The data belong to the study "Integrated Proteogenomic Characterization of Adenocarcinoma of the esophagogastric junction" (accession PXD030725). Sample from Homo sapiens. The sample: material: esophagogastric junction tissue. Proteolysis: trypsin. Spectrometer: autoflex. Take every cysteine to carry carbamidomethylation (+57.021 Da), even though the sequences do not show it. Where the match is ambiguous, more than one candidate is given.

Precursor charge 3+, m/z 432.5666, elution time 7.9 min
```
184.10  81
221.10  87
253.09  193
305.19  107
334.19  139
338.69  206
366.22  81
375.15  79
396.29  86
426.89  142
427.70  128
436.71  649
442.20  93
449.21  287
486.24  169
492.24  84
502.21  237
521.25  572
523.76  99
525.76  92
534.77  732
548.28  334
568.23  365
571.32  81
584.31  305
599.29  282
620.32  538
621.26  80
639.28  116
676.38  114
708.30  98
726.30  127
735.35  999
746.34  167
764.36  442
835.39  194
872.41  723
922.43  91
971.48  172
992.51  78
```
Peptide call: PVHDVTDASKVK [confident]
Monoisotopic mass: 1294.6881 Da | Error: -7.8 ppm | Share of listed intensity explained: 20% | Backbone bonds with an ion: 7 of 11 | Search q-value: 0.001 | From protein: Filamin-A (FLNA, P21333) | Neutral mass: 1294.678 Da | Specificity: one end was not made by the enzyme | Residues the ladder does not order: P1-H3, T6-D7, V11-K12
Explained peaks:
334.19 b3+
426.89 precursor-NH3+++
449.21 b4+
525.76 b10++
548.28 b5+
746.34 b7-H2O+
764.36 b7+
835.39 b8+
922.43 b9+